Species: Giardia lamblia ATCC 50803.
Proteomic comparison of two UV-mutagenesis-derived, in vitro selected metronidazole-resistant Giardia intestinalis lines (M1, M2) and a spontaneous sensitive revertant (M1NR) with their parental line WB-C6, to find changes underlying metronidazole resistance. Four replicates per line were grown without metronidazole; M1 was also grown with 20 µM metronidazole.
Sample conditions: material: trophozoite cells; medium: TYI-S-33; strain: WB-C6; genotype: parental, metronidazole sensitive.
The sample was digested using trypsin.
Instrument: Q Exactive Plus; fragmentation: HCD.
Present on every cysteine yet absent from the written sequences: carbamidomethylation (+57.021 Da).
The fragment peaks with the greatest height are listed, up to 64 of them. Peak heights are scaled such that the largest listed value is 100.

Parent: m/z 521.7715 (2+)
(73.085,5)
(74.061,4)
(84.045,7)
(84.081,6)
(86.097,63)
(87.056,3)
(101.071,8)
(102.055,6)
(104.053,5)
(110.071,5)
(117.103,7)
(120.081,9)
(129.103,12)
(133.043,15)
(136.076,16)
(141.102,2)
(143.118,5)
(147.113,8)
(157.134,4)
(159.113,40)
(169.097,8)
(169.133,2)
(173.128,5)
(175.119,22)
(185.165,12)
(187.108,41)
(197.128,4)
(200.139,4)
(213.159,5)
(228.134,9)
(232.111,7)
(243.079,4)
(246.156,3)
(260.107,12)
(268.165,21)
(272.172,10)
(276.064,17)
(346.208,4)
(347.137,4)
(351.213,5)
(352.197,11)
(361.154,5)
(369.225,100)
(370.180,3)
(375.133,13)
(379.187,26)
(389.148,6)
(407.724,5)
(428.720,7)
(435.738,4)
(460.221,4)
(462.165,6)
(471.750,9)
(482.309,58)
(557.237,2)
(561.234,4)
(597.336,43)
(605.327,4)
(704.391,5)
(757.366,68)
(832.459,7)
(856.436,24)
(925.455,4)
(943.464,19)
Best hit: VSVCDIPPR (prob. 0.99)
Molecular formula: C44H75N13O14S
Backbone bonds with an ion: 8 of 8
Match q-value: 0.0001
Order taken from the database: none
Peak labels: 86.097 = L/I immonium, 133.043 = C(cam) immonium, 159.113 = a2, 169.097 = b2-H2O, 175.119 = y1, 187.108 = b2, 232.111 = int VC-CO, 260.107 = int VC, 268.165 = b3-H2O, 272.172 = y2, 276.064 = int CD, 347.137 = int SVC, 351.213 = y3-H2O, 352.197 = y3-NH3, 369.225 = y3, 370.180 = y6-H2O++, 375.133 = int VCD, 379.187 = y6++, 389.148 = int CDI, 428.720 = y7++, 462.165 = int SVCD, 482.309 = y4, 561.234 = b5, 597.336 = y5, 757.366 = y6, 856.436 = y7, 925.455 = y8-H2O, 943.464 = y8